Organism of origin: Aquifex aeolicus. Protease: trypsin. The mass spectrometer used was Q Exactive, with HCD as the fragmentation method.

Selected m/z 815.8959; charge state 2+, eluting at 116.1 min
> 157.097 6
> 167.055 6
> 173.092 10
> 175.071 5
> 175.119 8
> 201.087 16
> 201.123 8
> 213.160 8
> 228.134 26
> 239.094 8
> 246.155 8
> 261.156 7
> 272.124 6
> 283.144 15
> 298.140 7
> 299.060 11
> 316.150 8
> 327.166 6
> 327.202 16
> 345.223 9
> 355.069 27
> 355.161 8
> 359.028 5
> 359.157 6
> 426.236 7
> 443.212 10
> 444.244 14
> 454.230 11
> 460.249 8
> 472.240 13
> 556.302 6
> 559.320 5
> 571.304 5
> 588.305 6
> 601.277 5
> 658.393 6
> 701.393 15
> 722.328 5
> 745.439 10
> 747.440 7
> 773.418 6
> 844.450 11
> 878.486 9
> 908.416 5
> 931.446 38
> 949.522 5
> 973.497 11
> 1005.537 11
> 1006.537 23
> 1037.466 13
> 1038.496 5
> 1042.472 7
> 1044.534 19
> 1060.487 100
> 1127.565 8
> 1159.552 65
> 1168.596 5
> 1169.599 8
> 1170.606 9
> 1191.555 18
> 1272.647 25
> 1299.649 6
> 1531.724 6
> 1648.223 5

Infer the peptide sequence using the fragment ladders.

The precursor, m/z 815.8959 with charge state 2+, has neutral mass 1629.777 Da.

The y series is read from the C-terminus and starts from water plus a proton (19.018):
y1 175.119: +156.101 = R
y2 246.155: +71.036 = A
y3 345.223: +99.068 = V
y4 460.249: +115.026 = D
y5 588.305: +128.056 = Q
y6 701.393: +113.088 = L/I
y8 931.446: +230.053 = tentatively D + D
y9 1060.487: +129.041 = E
y10 1159.552: +99.065 = V
y11 1272.647: +113.095 = L/I
y ion 1531.724: +259.077 = a gap that this step does not resolve
Remaining mass between the last y ion and MH+: 99.06 = V

Beginning at a proton (1.007), read the b ions from the N-terminus:
b ion 157.097: +156.090 = a gap that may be R, or G + V (this step gives no order)
b ion 272.124: +115.027 = tentatively D
b ion 359.157: +87.033 = S
b ion 472.240: +113.083 = L/I
b ion 571.304: +99.064 = V

b 157.097 plus y 1531.724 differs from the neutral mass plus two protons by 57.03 = G

What the steps support is VG[gap 115.027]SLVE[gap 230.053]LQDVAR; they leave the rest open. Any L could be I.

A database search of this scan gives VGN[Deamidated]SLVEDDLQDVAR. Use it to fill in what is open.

- N[Deamidated]: calculated 115.027, observed 115.027
- DD: calculated 230.054, observed 230.053
The peptide's calculated mass is 1629.785 Da.

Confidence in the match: almost certain, 99%
Peak labels:
y9 1060.49
y10 1159.55
y8 931.45
y11 1272.65
y6 701.39
a5 444.24
b5 472.24
b5-18 454.23
y3 345.22
int(SL) 201.12
y4 460.25
y1 175.12
int(N[Deamidated]SL) 316.15
int(LV) 213.16
y2 246.16
y9-18 1042.47
int(N[Deamidated]SL-18) 298.14
b4 359.16
y5 588.31
b3 272.12
b2 157.10
y14 1531.72
b6 571.30